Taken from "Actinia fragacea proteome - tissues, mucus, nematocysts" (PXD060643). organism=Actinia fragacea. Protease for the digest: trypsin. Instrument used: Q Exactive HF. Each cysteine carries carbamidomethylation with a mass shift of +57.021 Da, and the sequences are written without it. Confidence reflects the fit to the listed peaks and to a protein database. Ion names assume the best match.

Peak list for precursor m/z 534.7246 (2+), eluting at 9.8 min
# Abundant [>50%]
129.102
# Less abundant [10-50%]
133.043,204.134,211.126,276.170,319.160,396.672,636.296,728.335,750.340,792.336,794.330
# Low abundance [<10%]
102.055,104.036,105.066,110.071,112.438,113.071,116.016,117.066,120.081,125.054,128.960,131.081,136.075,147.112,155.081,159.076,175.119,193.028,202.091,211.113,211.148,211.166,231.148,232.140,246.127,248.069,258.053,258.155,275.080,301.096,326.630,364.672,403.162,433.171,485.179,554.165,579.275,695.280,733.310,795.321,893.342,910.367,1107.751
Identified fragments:
ion	m/z
y1-H2O	129.102
a2	131.081
imm C(cam)	133.043
imm Y	136.075
y1	147.112
b2	159.076
y2	204.134
b3-H2O	301.096
y3	319.160
int(GPYD)	433.171
y5	579.275
y6	636.296
y7-NH3	733.310
y7	750.340
y8-NH3	893.342
y8	910.367
Putative peptide: ASCNGPYDGK 0.99
Modifications: only the fixed ones
Matched intensity: 49%
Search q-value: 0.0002
Neutral mass: 1067.435 Da